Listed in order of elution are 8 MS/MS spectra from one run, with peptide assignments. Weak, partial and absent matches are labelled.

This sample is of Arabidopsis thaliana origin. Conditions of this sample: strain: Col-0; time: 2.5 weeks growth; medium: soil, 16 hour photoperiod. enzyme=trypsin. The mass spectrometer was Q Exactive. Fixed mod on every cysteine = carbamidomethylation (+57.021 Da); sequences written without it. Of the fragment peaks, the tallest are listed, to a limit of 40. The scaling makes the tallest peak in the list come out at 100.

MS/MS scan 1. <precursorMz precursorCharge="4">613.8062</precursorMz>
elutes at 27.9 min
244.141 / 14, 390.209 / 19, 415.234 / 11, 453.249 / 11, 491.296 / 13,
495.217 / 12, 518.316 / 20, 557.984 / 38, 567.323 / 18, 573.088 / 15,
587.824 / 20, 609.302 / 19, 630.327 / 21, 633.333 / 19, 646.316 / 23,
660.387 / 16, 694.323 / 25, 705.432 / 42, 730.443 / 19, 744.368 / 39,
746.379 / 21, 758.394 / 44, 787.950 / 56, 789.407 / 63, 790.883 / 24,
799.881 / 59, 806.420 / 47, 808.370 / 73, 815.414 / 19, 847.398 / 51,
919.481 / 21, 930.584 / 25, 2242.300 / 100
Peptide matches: not identified

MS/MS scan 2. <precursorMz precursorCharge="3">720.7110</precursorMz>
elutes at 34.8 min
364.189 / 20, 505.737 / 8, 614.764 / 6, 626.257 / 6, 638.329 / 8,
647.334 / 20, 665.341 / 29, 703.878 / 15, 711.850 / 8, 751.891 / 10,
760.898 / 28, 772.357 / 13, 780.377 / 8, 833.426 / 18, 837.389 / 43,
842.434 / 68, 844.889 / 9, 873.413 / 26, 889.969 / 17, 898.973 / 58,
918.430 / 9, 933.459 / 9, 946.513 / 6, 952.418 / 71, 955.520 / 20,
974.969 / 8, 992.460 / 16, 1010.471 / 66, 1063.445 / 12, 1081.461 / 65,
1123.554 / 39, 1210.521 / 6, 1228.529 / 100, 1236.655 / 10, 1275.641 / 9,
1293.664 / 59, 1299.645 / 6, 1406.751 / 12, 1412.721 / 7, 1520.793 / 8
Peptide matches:
- SYILYNIGLIHTSNGEHTK - 0.99
Modifications: none | Mass error: +4.6 ppm
Labelled peaks: y7 772.357; y8 873.413; y9 1010.471; y9^2+ 505.737; y10 1123.554; y12 1293.664; y12^2+ 647.334; y13 1406.751; y13^2+ 703.878; y14 1520.793; y14^2+ 760.898; y15^2+ 842.434; y16^2+ 898.973; y17^2+ 955.520; b3 364.189; y9-H2O 992.460; y12-H2O 1275.641; y12-H2O^2+ 638.329; y14-H2O^2+ 751.891; y15-H2O^2+ 833.426; y16-H2O^2+ 889.969; y17-H2O^2+ 946.513

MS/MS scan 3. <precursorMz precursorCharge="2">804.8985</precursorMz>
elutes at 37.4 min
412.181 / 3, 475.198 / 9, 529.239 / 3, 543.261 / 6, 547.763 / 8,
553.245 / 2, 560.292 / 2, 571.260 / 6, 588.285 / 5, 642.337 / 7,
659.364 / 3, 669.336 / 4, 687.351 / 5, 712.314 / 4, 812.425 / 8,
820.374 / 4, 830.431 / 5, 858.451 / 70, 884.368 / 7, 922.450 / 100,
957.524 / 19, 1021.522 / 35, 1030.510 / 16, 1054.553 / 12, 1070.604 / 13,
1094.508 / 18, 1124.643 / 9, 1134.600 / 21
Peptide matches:
- MGTNALVPGFEM[Oxidation]GIR - 0.60
Labelled peaks: y8 922.450; y9 1021.522; y10 1134.600; b5 475.198; b6 588.285; b7 687.351; y8-CH4SO 858.451; y9-CH4SO 957.524; y10-CH4SO 1070.604; b6-NH3 571.260; b7-H2O 669.336; a6 560.292

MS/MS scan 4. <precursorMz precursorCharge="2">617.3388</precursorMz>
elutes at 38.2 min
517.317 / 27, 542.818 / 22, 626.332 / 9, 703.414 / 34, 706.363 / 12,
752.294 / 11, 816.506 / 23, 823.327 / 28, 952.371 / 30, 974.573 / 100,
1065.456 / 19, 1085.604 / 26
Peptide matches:
- MQGTLSVWLAK - 0.90
Modifications: none | Mass error: +3.5 ppm
Labelled peaks: y4 517.317; y6 703.414; y7 816.506; y9 974.573; y10-NH3 1085.604; y10-H2O^2+ 542.818

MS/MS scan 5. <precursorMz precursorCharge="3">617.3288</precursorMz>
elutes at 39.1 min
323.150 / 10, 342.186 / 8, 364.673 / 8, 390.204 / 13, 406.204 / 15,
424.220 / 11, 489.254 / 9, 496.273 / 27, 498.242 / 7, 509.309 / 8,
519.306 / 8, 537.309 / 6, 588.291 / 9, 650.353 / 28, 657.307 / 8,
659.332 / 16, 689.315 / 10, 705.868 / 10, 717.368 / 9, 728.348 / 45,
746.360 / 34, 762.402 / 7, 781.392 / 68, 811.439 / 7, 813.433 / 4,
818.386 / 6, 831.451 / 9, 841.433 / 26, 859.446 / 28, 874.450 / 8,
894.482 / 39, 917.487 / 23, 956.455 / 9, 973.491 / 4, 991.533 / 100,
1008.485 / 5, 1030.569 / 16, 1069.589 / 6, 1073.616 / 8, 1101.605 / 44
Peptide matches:
- ANHPPAASLPLMFIDGAK - 0.99
Modifications: none | Mass error: +4.8 ppm
Labelled peaks: y4 390.204; y6 650.353; y7 781.392; y8 894.482; y9 991.533; y9^2+ 496.273; b3 323.150; b6 588.291; b7 659.332; b8 746.360; b9 859.446; b11 1069.589; b8-H2O 728.348; b8-H2O^2+ 364.673; b9-H2O 841.433; a9 831.451; internal PLM 342.186; internal PPAAS 424.220; internal PLMF 489.254; internal PPAASL 537.309; internal PLMFID 717.368

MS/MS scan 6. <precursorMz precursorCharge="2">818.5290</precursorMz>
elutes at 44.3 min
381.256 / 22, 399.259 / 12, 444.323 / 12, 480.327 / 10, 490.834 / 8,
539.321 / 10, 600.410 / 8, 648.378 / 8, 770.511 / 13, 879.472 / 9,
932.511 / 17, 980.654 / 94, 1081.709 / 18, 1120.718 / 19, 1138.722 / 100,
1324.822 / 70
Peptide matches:
- IVVSVGTPLGLGVAILK - 0.99
Modifications: none | Mass error: +6.1 ppm
Labelled peaks: y4 444.323; y6 600.410; y8 770.511; y10 980.654; y10^2+ 490.834; y11 1081.709; y12 1138.722; y14 1324.822; b4 399.259; y12-H2O 1120.718; b4-H2O 381.256; b5-H2O 480.327

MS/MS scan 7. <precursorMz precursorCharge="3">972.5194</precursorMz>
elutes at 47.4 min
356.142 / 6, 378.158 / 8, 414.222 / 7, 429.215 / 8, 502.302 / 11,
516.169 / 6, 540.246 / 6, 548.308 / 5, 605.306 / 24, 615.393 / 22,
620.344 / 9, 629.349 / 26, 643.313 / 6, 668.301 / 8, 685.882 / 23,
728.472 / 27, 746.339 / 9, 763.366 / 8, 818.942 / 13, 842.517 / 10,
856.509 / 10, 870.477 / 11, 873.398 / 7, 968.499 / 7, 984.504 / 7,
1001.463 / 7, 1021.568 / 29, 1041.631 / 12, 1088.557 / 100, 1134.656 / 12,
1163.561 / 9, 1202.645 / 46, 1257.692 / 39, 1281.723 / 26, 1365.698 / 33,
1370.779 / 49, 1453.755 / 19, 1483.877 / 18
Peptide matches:
- KM[Oxidation]IILLNQATDIINLWQQSGGNLTSQ - 0.90
Modifications: oxidation on M2 | Mass error: +4.8 ppm
Labelled peaks: y8 763.366; b4 502.302; b5 615.393; b6 728.472; b7 842.517; b9 1041.631; b11 1257.692; b11^2+ 629.349; b12 1370.779; b12^2+ 685.882; b13 1483.877; y8-NH3 746.339; y9-H2O 873.398; y10-H2O 1001.463; b11-H2O^2+ 620.344

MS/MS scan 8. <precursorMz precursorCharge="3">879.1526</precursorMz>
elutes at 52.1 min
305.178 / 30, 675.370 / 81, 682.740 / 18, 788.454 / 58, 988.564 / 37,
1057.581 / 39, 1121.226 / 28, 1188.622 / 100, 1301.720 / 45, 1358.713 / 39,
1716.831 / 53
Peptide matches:
- ANELFVGRVAMIGFAASLLGEALTGK - 0.90
Modifications: none | Mass error: +5.9 ppm
Labelled peaks: y3 305.178; y7 675.370; y8 788.454; y10 988.564; b10 1057.581; b11 1188.622; b12 1301.720; b13 1358.713